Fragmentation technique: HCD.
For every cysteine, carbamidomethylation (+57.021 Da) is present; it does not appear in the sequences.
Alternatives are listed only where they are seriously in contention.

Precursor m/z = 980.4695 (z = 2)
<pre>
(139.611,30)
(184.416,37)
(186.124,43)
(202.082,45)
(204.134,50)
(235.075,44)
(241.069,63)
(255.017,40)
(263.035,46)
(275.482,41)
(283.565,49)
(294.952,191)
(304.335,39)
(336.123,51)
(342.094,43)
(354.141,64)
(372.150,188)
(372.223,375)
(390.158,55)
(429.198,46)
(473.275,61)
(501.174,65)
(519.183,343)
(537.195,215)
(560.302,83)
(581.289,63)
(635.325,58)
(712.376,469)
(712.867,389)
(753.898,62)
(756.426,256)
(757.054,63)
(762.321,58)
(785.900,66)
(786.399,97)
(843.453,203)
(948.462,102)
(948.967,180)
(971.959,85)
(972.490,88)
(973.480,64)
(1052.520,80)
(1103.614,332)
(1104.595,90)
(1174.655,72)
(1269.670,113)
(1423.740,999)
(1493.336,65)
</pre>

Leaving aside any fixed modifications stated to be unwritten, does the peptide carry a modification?
Yes, record oxidation on M5.

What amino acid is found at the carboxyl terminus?
Lysine, K.

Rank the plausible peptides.
SNSTM(+15.99)PGPSLESPVSTPAGK 0.99

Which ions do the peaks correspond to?
186.124 y2-H2O | 202.082 b2 | 204.134 y2 | 336.123 int(STM(+15.99)) | 372.150 b4-H2O | 372.223 y4 | 390.158 b4 | 473.275 y5 | 519.183 b5-H2O | 537.195 b5 | 560.302 y6 | 581.289 int(PGPSLE) | 712.376 y15 2+ | 756.426 y8 | 785.900 y16 2+ | 786.399 y16 2+ 13C | 843.453 y9 | 971.959 p-NH3 2+ | 972.490 y10 | 1269.670 y13 | 1423.740 y15

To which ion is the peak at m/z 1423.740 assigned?
The ion at m/z 1423.740 is y15, corresponding to the last 15 residues (PGPSLESPVSTPAGK), charge 1+.

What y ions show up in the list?
y2, y4, y5, y6, y8, y9, y10, y13, y15 and y16.

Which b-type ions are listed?
b2, b4 and b5.